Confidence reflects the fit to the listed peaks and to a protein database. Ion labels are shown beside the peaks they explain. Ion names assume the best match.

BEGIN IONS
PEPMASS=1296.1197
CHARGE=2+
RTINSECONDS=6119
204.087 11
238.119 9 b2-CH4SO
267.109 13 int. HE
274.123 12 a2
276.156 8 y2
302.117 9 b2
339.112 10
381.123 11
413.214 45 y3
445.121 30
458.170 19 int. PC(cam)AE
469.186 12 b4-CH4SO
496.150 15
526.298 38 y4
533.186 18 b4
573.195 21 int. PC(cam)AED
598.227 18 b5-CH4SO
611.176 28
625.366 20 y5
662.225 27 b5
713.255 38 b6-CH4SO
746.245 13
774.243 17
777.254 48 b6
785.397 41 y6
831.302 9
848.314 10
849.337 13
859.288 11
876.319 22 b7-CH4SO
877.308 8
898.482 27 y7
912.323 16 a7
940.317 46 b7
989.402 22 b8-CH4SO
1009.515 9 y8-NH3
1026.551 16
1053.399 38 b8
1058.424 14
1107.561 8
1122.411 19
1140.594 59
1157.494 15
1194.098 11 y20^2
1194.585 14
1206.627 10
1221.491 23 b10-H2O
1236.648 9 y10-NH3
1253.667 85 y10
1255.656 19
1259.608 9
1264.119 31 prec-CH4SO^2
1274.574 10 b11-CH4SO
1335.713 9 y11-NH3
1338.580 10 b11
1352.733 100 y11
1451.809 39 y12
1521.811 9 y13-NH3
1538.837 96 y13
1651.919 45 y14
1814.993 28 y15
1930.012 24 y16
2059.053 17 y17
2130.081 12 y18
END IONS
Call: (cam)-M(ox)PC(cam)AEDYLSVVLNQLC(cam)VLHEK
Match probability: 80%
Measured neutral mass: 2590.225 Da

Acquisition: Organism: Homo sapiens. Wound fluid proteins separated by gel; gel regions excised, reduced, alkylated, in-gel trypsin digested; retention time peptide standards spiked; nano-LC with trap column, 90 min gradient; Q Exactive HF data-dependent acquisition, label-free. Sample details: material: wound fluid; clinical group: fingertip amputation wound; treatment: silicone finger cap. Protease used: trypsin. Data acquired on Q Exactive HF.